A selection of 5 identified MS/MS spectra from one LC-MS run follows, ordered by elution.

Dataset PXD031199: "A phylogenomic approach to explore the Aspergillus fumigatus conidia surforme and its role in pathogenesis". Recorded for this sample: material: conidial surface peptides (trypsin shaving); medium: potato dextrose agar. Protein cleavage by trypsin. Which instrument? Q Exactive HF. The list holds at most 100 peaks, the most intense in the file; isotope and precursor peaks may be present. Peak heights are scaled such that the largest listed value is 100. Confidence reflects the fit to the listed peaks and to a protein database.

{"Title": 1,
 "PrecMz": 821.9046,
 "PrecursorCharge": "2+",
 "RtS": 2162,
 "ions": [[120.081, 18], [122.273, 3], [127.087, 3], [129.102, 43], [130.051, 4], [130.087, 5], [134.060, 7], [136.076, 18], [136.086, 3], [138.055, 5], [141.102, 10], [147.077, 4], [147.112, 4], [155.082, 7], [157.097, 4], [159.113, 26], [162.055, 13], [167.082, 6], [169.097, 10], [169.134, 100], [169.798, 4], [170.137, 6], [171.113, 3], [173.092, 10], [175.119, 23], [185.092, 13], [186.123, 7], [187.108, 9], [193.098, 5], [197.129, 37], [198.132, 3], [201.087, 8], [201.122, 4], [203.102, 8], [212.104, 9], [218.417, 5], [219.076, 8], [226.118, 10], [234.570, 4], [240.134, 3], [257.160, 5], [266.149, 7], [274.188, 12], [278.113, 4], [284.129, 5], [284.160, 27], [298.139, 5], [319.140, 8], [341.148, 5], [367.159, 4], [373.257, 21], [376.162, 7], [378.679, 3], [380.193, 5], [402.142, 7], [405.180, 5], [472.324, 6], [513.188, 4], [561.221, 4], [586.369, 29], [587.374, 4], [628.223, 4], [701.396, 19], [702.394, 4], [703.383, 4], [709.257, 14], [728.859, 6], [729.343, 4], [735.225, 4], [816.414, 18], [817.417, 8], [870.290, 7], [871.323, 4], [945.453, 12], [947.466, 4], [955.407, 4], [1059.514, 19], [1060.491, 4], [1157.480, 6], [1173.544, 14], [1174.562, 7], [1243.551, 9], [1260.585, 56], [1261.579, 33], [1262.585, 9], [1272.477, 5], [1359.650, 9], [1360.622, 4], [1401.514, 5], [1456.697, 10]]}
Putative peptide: SVPVSNNEDDNVVVR
Match confidence: 99%
Mods: none
Error: -0.7 ppm
Measured neutral mass: 1641.795 Da
Marked peaks:
1260.585: y11
1261.579: y11 isotope
586.369: y5
284.160: b3
159.113: a2
175.119: y1
373.257: y3
701.396: y6
1059.514: y9
816.414: y7
1173.544: y10
274.188: y2
169.097: b2-H2O
1456.697: y13
1243.551: y11-NH3
1359.650: y12
1262.585: y11 2nd isotope
187.108: b2
817.417: y7 isotope
266.149: b3-H2O
728.859: y13++
472.324: y4
257.160: y2-NH3
587.374: y5 isotope
702.394: y6 isotope

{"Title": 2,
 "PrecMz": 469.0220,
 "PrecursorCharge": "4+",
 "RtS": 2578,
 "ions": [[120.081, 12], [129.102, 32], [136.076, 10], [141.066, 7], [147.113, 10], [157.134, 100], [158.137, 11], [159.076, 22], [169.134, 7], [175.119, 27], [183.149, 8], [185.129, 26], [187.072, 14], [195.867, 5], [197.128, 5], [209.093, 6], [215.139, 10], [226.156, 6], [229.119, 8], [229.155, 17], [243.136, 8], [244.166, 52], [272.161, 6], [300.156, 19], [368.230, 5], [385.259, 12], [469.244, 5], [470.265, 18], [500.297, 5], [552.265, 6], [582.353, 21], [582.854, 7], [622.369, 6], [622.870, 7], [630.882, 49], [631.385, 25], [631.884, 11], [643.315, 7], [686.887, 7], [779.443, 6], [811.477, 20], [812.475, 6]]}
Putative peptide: AIDAIEPPVRPSNKPLR
Match confidence: 90%
Mods: none
Error: +0.4 ppm
Measured neutral mass: 1872.059 Da
Marked peaks:
157.134: a2
630.882: y11++
175.119: y1
185.129: b2
631.385: y11++ isotope
159.076: internal DA-CO
582.353: y10++
811.477: y7
300.156: b3
187.072: internal DA
385.259: y3
631.884: y11++ 2nd isotope
158.137: a2 isotope
215.139: internal IE-CO
229.119: internal ID
243.136: internal IE
622.870: y11-NH3++ isotope
169.134: internal PV-CO
582.854: y10++ isotope
686.887: y12-NH3++
226.156: internal KP
622.369: y11-NH3++
272.161: a3
812.475: y7 isotope
368.230: y3-NH3
197.128: internal PV

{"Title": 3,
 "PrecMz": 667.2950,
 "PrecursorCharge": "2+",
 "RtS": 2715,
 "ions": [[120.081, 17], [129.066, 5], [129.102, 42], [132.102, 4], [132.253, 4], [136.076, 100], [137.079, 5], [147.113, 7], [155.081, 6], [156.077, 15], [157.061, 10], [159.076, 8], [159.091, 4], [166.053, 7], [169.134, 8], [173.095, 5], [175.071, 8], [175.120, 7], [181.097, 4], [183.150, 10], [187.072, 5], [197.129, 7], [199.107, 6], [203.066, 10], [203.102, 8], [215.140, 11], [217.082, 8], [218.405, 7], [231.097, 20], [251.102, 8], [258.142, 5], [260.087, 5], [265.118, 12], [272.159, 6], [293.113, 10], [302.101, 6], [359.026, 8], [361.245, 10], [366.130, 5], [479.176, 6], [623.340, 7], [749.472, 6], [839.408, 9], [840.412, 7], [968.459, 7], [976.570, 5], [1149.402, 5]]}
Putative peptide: SDYETDFDTLK
Match confidence: 85%
Mods: none
Error: +2.5 ppm
Measured neutral mass: 1332.575 Da
Marked peaks:
136.076: imm(Y)
129.102: y1-H2O
120.081: imm(F)
203.066: b2
361.245: y3
839.408: y7
175.071: a2
840.412: y7 isotope
623.340: y5
968.459: y8
147.113: y1
479.176: internal TDFD
137.079: imm(Y) isotope
366.130: b3

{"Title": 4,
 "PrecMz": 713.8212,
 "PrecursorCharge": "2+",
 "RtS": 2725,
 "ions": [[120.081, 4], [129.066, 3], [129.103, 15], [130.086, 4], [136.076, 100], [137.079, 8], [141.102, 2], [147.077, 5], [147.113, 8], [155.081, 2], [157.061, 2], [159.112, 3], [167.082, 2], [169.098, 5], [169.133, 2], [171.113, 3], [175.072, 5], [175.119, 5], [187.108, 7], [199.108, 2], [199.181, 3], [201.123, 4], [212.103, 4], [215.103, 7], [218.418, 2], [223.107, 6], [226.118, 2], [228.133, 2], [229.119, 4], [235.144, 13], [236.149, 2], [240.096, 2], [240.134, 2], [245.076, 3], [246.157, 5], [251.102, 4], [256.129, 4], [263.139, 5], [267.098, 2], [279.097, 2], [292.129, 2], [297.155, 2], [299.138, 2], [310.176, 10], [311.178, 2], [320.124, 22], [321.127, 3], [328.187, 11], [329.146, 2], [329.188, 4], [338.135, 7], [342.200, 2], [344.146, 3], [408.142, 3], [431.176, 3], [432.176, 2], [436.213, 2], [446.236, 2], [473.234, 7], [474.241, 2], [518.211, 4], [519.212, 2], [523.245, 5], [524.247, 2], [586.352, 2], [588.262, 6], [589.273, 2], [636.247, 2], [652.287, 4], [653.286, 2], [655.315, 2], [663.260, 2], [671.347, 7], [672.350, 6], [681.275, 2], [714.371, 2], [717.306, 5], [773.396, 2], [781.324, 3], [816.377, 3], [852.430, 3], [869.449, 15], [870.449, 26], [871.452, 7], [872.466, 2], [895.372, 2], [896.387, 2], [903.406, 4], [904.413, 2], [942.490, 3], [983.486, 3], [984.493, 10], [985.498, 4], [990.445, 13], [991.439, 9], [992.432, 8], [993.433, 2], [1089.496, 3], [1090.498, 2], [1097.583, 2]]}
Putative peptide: SSYVSSVEDYYK
Match confidence: 99%
Mods: none
Error: -1.5 ppm
Measured neutral mass: 1425.628 Da
Marked peaks:
136.076: imm(Y)
320.124: b3-H2O
129.103: y1-H2O
990.445: y8
235.144: internal YV-CO
310.176: y2
991.439: y8 isotope
137.079: imm(Y) isotope
147.113: y1
473.234: y3
187.108: internal VS
338.135: b3
223.107: internal SY-CO
588.262: y4
263.139: internal YV
175.072: b2
169.098: internal VS-H2O
147.077: a2
717.306: y5
903.406: y7
130.086: y1-NH3
229.119: internal VE
251.102: internal SY
201.123: internal VE-CO
321.127: b3-H2O isotope
245.076: internal ED
408.142: internal EDY
1089.496: y9
431.176: internal SVED
816.377: y6
344.146: internal VED
159.112: internal VS-CO
279.097: internal DY
474.241: y3 isotope
1090.498: y9 isotope
904.413: y7 isotope
236.149: internal YV-CO isotope
311.178: y2 isotope
157.061: b2-H2O
432.176: internal SVED isotope

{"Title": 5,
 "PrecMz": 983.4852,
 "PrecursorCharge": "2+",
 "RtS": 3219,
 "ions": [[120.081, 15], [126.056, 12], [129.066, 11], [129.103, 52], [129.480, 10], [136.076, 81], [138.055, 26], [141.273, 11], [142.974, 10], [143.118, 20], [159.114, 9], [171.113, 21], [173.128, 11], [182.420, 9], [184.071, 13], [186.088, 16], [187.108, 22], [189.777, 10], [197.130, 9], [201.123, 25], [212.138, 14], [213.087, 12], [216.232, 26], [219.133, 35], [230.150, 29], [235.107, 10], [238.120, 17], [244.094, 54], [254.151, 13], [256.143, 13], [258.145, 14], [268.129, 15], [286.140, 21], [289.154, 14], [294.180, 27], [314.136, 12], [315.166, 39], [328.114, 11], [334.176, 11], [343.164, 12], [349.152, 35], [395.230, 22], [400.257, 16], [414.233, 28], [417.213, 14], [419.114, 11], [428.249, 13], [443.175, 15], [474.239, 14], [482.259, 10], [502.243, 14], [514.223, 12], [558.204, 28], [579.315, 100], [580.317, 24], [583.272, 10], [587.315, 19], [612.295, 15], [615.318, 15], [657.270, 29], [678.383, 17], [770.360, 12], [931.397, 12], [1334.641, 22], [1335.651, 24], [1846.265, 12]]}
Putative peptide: GLYGQLPESEDVVPSTKF
Match confidence: 85%
Mods: none
Error: -8.8 ppm
Measured neutral mass: 1964.956 Da
Marked peaks:
579.315: y5
136.076: imm(Y)
349.152: internal YGQ
657.270: internal PESEDV
414.233: internal PSTK
558.204: internal PESED
294.180: y2
580.317: y5 isotope
1335.651: y12 isotope
1334.641: y12
395.230: y3
286.140: internal PST
171.113: b2
143.118: a2
678.383: y6
268.129: internal PST-H2O
120.081: imm(F)
443.175: internal PESE
615.318: b6-NH3
314.136: internal PES
334.176: b3
482.259: y4